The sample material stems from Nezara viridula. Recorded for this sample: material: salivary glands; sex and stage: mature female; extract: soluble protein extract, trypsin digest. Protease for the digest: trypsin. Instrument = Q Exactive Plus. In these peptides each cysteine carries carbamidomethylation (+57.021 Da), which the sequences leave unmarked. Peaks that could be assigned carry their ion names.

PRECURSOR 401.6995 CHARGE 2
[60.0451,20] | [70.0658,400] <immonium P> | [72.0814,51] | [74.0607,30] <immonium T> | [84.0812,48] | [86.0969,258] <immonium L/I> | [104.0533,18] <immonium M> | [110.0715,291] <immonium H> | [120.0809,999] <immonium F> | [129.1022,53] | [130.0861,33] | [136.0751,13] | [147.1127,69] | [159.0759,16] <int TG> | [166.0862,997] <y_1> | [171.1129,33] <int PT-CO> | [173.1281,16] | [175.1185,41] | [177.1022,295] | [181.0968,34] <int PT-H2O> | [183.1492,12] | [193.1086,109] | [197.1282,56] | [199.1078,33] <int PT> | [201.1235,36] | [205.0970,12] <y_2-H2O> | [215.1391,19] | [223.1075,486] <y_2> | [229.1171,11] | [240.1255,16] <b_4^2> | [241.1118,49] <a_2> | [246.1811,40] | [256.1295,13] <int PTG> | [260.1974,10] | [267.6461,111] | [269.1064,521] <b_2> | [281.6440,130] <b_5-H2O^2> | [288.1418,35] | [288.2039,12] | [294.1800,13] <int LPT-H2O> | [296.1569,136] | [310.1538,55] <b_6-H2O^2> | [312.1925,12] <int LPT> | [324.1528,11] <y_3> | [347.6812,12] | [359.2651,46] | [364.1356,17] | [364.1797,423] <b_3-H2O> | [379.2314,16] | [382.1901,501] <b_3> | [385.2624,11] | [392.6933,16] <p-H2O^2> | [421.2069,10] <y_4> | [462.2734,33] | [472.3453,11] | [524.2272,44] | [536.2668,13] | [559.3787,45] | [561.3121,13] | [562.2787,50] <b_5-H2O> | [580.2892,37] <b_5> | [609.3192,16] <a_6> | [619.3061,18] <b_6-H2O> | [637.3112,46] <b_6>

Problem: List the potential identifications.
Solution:
- HMLPTGF 0.90

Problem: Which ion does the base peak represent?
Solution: At m/z 120.0809: immonium F, corresponding to the immonium ion of phenylalanine.